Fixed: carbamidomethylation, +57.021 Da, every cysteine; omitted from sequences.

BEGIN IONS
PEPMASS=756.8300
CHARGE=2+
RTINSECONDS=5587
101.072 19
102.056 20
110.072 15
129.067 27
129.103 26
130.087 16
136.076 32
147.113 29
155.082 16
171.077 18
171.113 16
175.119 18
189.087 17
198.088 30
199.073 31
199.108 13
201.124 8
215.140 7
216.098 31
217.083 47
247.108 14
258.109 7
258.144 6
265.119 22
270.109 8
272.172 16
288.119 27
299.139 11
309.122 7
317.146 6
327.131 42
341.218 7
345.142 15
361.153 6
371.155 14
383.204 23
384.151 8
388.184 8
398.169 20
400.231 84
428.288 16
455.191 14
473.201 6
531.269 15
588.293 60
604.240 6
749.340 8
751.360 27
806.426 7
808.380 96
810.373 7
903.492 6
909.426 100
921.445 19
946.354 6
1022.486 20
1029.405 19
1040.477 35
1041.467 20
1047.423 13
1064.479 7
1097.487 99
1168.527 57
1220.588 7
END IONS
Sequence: GASQ[Deamidated]AGMTGYGMPRQ (high)
Elemental formula: C61H97N19O22S2 | Matched intensity: 68%
Identified fragments: {"909.426": "y(8)", "1097.487": "y(10)", "808.380": "y(7)", "400.231": "y(3)", "588.293": "y(5)", "1168.527": "y(11)", "217.083": "internal-SQ[Deamidated]", "327.131": "b(4)-18", "1040.477": "y(9)", "136.076": "imm Y", "199.073": "internal-SQ[Deamidated]-18", "216.098": "b(3)", "198.088": "b(3)-18", "751.360": "y(6)", "129.067": "b(2)", "288.119": "internal-ASQ[Deamidated]", "383.204": "y(3)-17", "398.169": "b(5)-18", "101.072": "a(2)", "189.087": "internal-SQ[Deamidated]-28", "345.142": "b(4)", "531.269": "y(4)", "455.191": "b(6)-18", "270.109": "internal-ASQ[Deamidated]-18", "258.109": "internal-Q[Deamidated]AG", "473.201": "b(6)", "361.153": "internal-AGMT", "604.240": "b(7)", "317.146": "a(4)"}

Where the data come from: The analysed material came from Homo sapiens. Fragmentation was done with HCD.